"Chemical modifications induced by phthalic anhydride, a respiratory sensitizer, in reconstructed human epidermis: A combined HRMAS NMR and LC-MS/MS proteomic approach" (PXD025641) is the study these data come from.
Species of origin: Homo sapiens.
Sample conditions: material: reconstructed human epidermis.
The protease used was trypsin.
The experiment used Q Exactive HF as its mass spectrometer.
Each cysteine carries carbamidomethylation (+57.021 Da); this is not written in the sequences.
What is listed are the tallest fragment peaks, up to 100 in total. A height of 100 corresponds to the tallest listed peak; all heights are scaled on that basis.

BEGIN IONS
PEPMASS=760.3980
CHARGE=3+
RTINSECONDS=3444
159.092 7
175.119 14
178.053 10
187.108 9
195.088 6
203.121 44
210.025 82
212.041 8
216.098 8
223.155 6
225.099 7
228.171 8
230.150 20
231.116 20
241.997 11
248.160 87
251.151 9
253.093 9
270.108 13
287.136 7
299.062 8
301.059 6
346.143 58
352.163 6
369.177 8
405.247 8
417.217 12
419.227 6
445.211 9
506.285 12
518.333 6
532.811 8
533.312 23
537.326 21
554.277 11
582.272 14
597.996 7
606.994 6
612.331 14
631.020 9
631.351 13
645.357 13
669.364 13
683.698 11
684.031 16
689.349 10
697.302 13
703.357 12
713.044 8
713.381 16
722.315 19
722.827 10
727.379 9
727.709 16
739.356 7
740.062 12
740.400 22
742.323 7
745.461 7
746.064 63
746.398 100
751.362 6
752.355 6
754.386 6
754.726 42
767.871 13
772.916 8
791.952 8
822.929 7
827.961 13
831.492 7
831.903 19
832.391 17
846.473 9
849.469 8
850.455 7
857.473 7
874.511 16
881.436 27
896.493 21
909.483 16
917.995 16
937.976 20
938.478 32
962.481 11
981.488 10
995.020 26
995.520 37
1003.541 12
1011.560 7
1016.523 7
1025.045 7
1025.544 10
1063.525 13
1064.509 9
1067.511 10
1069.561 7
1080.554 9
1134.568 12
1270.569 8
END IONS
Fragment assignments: 248.160 is y2, 405.247 is y3, 518.333 is y4, 745.461 is y6, 874.511 is y7, 1011.560 is y8, 506.285 is y8++, 791.952 is y14++, 849.469 is y15++, 917.995 is y16++, 645.357 is y17+++, 1025.045 is y18++, 683.698 is y18+++, 727.379 is y19+++, 231.116 is b2, 346.143 is b3, 445.211 is b4, 582.272 is b5, 697.302 is b6, 981.488 is b9, 1080.554 is b10, 703.357 is b13++, 767.871 is b14++, 831.903 is b15++, 881.436 is b16++, 937.976 is b17++, 1016.523 is b18++, 230.150 is y2-H2O, 857.473 is y7-NH3, 909.483 is y16-NH3++, 1063.525 is b10-NH3, 203.121 is a2, 417.217 is a4, 554.277 is a5, 754.726 is precursor-NH3+++, 352.163 is int(DVH), 684.031 is y18+++ isotope, 727.709 is y19+++ isotope, 938.478 is b17++ isotope, 1025.544 is y18++ isotope
Best match: VMDVHDGKVVSTHEQVLR(cit)TK 0.90
PTMs: citrullination on R18 | Theoretical neutral mass: 2278.1740 Da | Error: -0.8 ppm | Bonds covered: 15 of 19 | Protein's organism: Homo sapiens | Observed mass: 2278.172 Da | Stretches of unproven order: G7-V9, S11-T12, T19-K20